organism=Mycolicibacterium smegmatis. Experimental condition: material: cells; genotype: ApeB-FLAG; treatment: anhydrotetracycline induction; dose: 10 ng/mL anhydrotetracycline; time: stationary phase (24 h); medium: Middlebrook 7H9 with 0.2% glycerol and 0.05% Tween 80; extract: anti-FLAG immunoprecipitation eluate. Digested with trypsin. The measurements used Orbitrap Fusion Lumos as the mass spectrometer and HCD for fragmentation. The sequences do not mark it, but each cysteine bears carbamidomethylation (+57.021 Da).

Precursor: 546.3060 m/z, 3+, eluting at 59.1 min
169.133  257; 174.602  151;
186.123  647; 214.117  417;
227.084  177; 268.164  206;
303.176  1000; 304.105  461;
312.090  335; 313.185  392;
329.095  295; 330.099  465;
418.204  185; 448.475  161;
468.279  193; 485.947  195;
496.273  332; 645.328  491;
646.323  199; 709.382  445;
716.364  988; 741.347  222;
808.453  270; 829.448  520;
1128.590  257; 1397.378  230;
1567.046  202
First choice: NVVPVAEVLANIDQR
Probability correct: 0.99
Modified residues: none
Chemical formula: C71H121N21O23
Precursor mass error: +1.1 ppm
Share of listed intensity explained: 63%
Source protein: Radical SAM domain protein (MSMEG_5410, A0R3B3)
Species: Mycolicibacterium smegmatis
Order taken from the database: N1-V2, P4-V5, A6-E7, N11-I12, Q14-R15
What each peak is:
303.176  y2 +QR
418.204  y3 +D
645.328  y5 +NI
716.364  y6 +A
829.448  y7 +L
1128.590  y10 +AEV
214.117  b2 +NV
313.185  b3 +V
709.382  b7
808.453  b8 +V
186.123  a2
268.164  internal-PVA
496.273  internal-PVAEV